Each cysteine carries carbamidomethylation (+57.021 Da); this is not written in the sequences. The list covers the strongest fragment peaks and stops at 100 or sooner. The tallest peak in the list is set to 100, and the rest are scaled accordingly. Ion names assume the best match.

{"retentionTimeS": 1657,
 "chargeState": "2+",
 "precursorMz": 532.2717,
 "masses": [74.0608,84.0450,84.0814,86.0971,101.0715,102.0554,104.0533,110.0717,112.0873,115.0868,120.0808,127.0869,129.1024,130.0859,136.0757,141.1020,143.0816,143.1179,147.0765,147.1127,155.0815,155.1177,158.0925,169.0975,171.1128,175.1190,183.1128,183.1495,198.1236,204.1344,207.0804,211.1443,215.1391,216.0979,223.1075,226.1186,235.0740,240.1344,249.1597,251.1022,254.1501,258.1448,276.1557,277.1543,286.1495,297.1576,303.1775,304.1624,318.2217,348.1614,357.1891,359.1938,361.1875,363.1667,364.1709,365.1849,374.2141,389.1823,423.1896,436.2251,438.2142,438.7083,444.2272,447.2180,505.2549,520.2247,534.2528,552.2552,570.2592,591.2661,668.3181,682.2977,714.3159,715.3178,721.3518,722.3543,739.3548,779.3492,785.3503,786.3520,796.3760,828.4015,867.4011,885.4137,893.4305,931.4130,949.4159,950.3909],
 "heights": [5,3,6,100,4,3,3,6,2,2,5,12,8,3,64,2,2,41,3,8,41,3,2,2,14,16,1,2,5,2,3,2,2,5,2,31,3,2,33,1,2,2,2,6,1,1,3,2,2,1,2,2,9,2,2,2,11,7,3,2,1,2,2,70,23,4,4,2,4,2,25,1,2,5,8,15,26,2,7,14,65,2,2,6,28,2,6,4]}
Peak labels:
- y1 +R, 175.1190
- y2 +Q, 303.1775
- y3 +A, 374.2141
- y4 +M, 505.2549
- y5 +Y, 668.3181
- y6 +A, 739.3548
- y7 +G, 796.3760
- y8 +P, 893.4305
- y8++, 447.2180
- b2 +AV, 171.1128
- y1-NH3, 158.0925
- y2-NH3, 286.1495
- y3-NH3, 357.1891
- y7-NH3, 779.3492
- y8-NH3++, 438.7083
- a2, 143.1179
- int. PG-CO, 127.0869
- int. PG, 155.0815
- int. PGA, 226.1186
- int. VPG, 254.1501
- int. PGAY, 389.1823
- int. PGAYM, 520.2247
- imm Q-NH3, 84.0450
- imm Q, 101.0715
- imm M, 104.0533
- imm R-NH3, 112.0873
- imm Y, 136.0757
Peptide matches: {"AVPGAYMAQR": "99%"}
Modifications: none; Chemical formula: C46H74N14O13S; Theoretical neutral mass: 1062.5280 Da; Mass error: +0.7 ppm; Explained intensity: 59%; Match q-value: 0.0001; From protein: Uncharacterized protein (MXAN_4289, Q1D4F9); Taxon: Myxococcus xanthus
Likely co-fragmented peptide: IYSQFM(ox)EK (2+, m/z 531.25): y1 147.1127, y2 276.1557, b2 277.1543, y3 423.1896, y4 570.2592, y6 785.3503, b6 786.3520

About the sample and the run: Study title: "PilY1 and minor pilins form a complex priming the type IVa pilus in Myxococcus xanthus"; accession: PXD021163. Derived from Myxococcus xanthus DK 1622. Proteolysis was carried out with trypsin. Measurements were performed with Q Exactive as the instrument.